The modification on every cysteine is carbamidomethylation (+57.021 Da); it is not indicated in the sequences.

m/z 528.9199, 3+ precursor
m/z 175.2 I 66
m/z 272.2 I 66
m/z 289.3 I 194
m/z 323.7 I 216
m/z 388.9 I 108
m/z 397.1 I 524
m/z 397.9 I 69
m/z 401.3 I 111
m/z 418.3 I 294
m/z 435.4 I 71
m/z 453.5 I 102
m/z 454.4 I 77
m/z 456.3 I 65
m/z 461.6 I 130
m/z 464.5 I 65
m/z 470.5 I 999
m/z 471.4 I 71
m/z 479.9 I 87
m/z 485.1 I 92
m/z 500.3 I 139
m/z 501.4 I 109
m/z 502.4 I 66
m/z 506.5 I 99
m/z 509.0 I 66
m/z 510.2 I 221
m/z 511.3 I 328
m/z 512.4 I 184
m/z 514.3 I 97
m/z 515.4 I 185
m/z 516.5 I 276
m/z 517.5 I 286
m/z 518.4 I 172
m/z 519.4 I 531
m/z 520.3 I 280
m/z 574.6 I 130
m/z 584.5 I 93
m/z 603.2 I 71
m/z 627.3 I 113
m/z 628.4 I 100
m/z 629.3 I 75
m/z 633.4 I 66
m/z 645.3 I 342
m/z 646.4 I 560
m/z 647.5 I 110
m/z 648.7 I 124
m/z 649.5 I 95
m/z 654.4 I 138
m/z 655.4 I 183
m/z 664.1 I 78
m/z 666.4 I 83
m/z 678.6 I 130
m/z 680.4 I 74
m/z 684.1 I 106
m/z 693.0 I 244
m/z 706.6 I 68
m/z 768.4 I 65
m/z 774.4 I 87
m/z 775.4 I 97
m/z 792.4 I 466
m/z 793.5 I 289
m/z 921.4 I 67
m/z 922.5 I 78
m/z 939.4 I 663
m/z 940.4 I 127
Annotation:
175.2 → y(1) +R
289.3 → y(2) +N
418.3 → y(3) +E
646.4 → y(5) +LD
693.0 → y(11)++
645.3 → b(6)
792.4 → b(7) +F
939.4 → b(8) +F
470.5 → b(8)++
584.5 → b(10)++ +LD
272.2 → y(2)-NH3
401.3 → y(3)-NH3
514.3 → b(5)-H2O
774.4 → b(7)-H2O
921.4 → b(8)-H2O
397.1 → y(6)++ or b(7)++
775.4 → y(6)-H2O or b(7)-NH3
647.5 → y(5) isotope
Possible sequences:
1) SINCGLFFLDENR (confidence 0.99)
Calculated mass: 1583.7402 Da
Precursor mass error: -1.5 ppm
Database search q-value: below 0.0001
Precursor neutral mass: 1583.738 Da
Order taken from the database: S1-I2, N3-L6, L9-D10

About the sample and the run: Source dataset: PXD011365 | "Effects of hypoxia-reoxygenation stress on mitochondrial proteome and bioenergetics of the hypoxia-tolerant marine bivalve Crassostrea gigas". The analysed material came from Magallana gigas. Experimental condition: material: gill mitochondria; extract: phosphoprotein-enriched mitochondrial proteins. The digest was prepared with trypsin. Fragment m/z values are accurate only to about 0.5.